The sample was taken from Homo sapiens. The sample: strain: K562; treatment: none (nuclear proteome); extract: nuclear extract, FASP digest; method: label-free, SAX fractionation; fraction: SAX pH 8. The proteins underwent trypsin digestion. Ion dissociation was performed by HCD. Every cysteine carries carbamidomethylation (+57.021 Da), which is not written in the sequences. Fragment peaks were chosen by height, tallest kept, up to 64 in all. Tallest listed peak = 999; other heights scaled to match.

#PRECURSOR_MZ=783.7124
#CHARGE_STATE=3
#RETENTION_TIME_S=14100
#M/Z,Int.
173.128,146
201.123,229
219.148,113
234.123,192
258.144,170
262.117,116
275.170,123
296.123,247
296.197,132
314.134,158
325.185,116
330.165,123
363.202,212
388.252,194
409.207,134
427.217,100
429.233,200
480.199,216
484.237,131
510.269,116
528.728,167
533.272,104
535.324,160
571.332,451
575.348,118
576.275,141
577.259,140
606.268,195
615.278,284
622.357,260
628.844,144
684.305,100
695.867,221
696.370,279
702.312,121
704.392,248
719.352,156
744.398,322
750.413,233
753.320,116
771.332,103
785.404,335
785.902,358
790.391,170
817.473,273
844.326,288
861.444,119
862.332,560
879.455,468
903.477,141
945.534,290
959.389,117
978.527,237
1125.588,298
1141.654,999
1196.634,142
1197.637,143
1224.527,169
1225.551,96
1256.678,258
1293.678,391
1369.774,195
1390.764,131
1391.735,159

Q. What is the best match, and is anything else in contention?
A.
1. DPTLGMSCPPPAFVEQSFLQK: 98%

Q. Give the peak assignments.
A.
862.332: b8
879.455: y7
1293.678: y11
744.398: y13++
1125.588: y9
844.326: b8-H2O
615.278: b6
696.370: y12++ M+1
622.357: y5
296.123: b3-H2O
978.527: y8
750.413: y6
695.867: y12++
363.202: PPPA internal
388.252: y3
258.144: y2-NH3
1224.527: b12
535.324: y4
314.134: b3
1197.637: y10 M+1
1196.634: y10
409.207: b4-H2O
484.237: b5
275.170: y2
702.312: b7
861.444: y7-H2O
959.389: b9
510.269: PPPAF internal
684.305: b7-H2O
427.217: b4

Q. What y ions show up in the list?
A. y2, y3, y4, y5, y6, y7, y8, y9, y10, y11, y12 and y13.

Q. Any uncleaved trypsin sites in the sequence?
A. Missed sites: 0.

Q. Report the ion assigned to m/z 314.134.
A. m/z 314.134 is labelled b3, which refers to the first 3 residues (DPT), charge 1+.